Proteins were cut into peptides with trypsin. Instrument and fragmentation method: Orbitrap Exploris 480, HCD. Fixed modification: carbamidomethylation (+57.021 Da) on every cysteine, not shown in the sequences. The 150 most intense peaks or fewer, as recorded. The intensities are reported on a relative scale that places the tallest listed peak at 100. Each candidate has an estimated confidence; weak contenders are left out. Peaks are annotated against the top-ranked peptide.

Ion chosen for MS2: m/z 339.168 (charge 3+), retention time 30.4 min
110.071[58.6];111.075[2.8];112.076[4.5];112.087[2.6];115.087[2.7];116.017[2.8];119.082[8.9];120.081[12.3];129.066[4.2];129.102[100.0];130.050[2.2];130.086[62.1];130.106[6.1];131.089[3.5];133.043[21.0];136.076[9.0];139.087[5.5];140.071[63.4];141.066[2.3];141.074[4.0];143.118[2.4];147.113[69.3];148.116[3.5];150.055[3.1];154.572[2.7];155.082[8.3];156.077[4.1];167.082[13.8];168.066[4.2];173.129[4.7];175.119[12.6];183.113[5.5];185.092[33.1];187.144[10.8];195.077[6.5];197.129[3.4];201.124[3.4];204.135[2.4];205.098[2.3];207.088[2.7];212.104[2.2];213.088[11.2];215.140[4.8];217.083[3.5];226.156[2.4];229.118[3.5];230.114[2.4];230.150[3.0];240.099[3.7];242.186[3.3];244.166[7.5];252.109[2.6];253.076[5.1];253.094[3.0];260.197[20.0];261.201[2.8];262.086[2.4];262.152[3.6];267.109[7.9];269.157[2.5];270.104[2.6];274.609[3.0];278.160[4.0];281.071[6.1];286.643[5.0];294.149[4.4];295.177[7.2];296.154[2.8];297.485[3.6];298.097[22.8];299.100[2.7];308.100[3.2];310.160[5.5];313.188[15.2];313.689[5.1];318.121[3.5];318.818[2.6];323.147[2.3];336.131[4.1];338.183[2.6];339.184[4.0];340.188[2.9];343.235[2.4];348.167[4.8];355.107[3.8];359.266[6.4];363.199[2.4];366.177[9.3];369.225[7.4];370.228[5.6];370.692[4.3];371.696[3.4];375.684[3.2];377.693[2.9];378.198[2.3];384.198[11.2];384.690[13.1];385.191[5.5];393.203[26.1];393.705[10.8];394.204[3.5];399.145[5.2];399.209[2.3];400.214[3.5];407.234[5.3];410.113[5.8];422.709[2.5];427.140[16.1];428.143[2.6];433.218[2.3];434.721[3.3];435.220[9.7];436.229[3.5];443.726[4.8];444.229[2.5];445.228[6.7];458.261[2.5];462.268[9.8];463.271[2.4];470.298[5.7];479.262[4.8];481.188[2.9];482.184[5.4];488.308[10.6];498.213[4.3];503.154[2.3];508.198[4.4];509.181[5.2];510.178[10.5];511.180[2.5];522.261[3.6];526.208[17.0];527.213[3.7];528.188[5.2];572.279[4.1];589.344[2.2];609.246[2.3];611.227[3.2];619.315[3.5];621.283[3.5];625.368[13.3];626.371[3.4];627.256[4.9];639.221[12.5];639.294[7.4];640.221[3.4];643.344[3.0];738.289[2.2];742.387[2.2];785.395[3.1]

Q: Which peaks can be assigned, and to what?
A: 147.113 = y1 +K, 260.197 = y2 +L, 359.266 = y3 +V, 488.308 = y4 +E, 625.368 = y5 +H, 313.188 = y5^2, 785.395 = y6 +C, 393.203 = y6^2, 443.726 = y7^2 +T, 296.154 = y7^3, 528.188 = b4, 129.102 = y1-H2O, 130.086 = y1-NH3, 242.186 = y2-H2O, 470.298 = y4-H2O, 384.198 = y6-H2O^2, 384.690 = y6-NH3^2, 434.721 = y7-H2O^2, 213.088 = b2-H2O, 510.178 = b4-H2O, 639.221 = b5-H2O, 738.289 = b6-H2O, 348.167 = int. HEV-H2O, 366.177 = int. HEV, 399.145 = int. TCH, 427.140 = int. CHE, 479.262 = int. HEVL, 526.208 = int. CHEV, 110.071 = Imm-H, 133.043 = Imm-C(cam), 111.075 = Imm-H+i, 130.106 = y1-H2O+i, 131.089 = y1-NH3+i, 148.116 = y1+i, 261.201 = y2+i, 313.689 = y5^2+i, 385.191 = y6-NH3^2+i, 393.705 = y6^2+i, 394.204 = y6^2+2i, 428.143 = int. CHE+i, 444.229 = y7^2+i, 511.180 = b4-H2O+i, 527.213 = int. CHEV+i, 626.371 = y5+i, 640.221 = b5-H2O+i

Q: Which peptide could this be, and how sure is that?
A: ETCHEVLK (0.99)